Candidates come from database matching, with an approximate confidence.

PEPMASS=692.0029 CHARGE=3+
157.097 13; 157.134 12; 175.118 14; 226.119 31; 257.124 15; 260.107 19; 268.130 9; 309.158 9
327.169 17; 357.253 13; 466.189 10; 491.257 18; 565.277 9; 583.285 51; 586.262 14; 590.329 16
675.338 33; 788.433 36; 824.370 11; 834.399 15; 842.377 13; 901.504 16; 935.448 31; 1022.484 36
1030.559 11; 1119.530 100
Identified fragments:
| m/z | ion |
|---|---|
| 1119.530 | y10+ |
| 583.285 | b5+ |
| 1022.484 | y9+ |
| 226.119 | internal QP |
| 935.448 | y8+ |
| 260.107 | internal QM |
| 491.257 | y4+ |
| 327.169 | internal QPT |
| 590.329 | y5+ |
| 834.399 | y7+ |
| 257.124 | b2+ |
| 175.118 | y1+ |
| 842.377 | b7+ |
| 824.370 | b7-H2O+ |
| 565.277 | b5-H2O+ |
| 309.158 | internal QPT-H2O |
Best match: QQPTQMQLPSTEDVNTTR [confident, 99%]
Modified residues: none | Formula: C84H140N26O33S | Mass error: +3.5 ppm | Backbone bonds with an ion: 10 of 17 | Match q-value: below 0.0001 | Observed mass: 2072.987 Da | Order not shown by the fragments: P3-Q5, M6-Q7, E12-D13, N15-T17

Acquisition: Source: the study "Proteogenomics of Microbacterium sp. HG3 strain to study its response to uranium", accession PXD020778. Species: Microbacterium sp. The sample: strain: HG3. The peptides come from proteins digested with trypsin. Note that the instrument was Q Exactive HF.